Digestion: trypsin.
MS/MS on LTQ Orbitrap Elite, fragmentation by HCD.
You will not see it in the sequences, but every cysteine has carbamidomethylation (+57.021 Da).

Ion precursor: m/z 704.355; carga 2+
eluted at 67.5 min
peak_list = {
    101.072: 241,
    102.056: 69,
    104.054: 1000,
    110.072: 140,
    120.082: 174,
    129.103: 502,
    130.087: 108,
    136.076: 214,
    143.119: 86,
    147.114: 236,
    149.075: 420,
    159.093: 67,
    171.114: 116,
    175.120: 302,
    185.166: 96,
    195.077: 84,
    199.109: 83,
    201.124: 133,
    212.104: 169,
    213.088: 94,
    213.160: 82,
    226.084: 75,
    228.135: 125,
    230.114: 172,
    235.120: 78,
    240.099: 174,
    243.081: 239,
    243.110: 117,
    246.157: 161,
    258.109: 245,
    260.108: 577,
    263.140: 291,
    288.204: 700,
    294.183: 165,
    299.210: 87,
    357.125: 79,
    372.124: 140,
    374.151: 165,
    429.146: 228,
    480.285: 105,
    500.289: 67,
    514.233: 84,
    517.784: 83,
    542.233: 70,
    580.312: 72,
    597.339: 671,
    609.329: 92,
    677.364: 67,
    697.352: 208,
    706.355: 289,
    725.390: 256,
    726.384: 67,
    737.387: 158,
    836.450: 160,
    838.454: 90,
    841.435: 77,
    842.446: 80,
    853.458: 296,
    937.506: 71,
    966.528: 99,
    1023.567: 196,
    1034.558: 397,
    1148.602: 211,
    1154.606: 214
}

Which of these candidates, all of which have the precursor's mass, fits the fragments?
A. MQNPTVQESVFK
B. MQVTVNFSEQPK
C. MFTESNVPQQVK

A

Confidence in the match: 99%
Fragment ions: 104.054 [imm(M)] | 260.108 [b2] | 129.103 [y1-H2O] | 1034.558 [y9] | 101.072 [imm(Q)] | 243.081 [b2-NH3] | 147.114 [y1] | 1148.602 [y10] | 120.082 [imm(F)] | 294.183 [y2] | 374.151 [b3] | 836.450 [y7] | 737.387 [y6] | 130.087 [y1-NH3] | 480.285 [y4] | 609.329 [y5] | 517.784 [y9++] | 357.125 [b3-NH3] | 937.506 [y8] | 102.056 [imm(E)]